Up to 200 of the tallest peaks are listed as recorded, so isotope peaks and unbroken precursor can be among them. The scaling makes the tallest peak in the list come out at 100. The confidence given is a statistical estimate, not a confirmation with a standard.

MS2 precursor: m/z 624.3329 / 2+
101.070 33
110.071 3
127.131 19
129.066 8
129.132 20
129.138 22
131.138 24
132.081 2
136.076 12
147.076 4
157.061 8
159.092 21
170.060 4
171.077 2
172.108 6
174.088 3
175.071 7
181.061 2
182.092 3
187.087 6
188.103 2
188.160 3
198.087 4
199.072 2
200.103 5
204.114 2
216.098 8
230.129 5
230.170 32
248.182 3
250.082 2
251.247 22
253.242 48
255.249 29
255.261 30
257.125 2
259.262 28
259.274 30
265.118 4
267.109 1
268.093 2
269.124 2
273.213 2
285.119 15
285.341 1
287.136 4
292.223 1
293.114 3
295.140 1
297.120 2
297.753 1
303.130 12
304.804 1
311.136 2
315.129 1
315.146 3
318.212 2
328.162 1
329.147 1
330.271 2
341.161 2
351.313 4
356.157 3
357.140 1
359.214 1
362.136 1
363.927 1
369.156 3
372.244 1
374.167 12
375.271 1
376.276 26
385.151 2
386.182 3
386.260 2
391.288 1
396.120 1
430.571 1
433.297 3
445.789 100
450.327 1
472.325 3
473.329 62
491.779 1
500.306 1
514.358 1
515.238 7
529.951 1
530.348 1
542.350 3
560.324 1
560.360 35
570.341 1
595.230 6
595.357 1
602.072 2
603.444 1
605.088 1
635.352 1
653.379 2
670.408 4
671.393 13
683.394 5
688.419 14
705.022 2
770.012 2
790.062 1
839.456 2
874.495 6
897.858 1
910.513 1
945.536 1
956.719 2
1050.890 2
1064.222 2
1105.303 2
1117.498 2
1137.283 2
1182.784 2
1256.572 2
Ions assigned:
376.276  y1
473.329  y2
560.360  y3
688.419  y4
874.495  y5
945.536  y6
175.071  b2
303.130  b3
374.167  b4
542.350  y3-H2O
670.408  y4-H2O
671.393  y4-NH3
157.061  b2-H2O
285.119  b3-H2O
356.157  b4-H2O
357.140  b4-NH3
147.076  a2
269.124  internal-SQA-H2O
287.136  internal-SQA
386.182  internal-QAW
101.070  Q immonium
159.092  W immonium
230.170  tag ion
127.131  reporter ion
129.132  reporter ion
129.138  reporter ion
131.138  reporter ion
ID: SSQAWQSPK(+229.16) - firm
Molecular formula: C52[13C]4H87N14[15N]O17 | Precursor error: +0.3 ppm | Explained intensity: 45% | Bond coverage: 7 of 8 | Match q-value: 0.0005 | Observed mass: 1246.651 Da | Order not fixed by the main ion series: none

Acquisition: Taxon: Mytilus galloprovincialis. Sample conditions: material: oocytes; multiplexed conditions: seawater control, DMSO 1.5 M, ethylene glycol 1.5 M, each cryoprotectant with flash freezing or monitored slow freezing; fraction: 4. Enzymatic digestion was performed using trypsin. The measurements were made on LTQ Orbitrap Elite.